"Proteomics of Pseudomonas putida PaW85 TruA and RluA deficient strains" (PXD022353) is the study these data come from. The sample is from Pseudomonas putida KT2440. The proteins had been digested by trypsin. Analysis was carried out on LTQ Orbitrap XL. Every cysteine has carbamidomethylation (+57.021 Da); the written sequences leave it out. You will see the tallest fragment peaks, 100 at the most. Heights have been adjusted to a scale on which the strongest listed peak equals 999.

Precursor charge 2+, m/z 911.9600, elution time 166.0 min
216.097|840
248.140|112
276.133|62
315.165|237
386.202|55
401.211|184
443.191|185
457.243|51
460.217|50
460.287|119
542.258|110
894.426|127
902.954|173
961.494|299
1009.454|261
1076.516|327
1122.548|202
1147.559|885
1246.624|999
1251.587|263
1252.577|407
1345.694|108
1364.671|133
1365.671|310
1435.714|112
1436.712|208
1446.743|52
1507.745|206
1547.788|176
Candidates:
1) QFTTVVADTGDLDAITR | confident, 99%
Modified residues: none
Chemical formula: C78H127N21O29
Explained intensity: 44%
Bond coverage: 8 of 16
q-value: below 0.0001
Measured neutral mass: 1821.905 Da
Peak annotations: 1246.624 y12 | 1147.559 y11 | 1076.516 y10 | 961.494 y9 | 902.954 precursor-H2O²⁺ | 460.287 y4 | 248.140 a2 | 1345.694 y13 | 276.133 b2 | 1446.743 y14 | 460.217 b4-H2O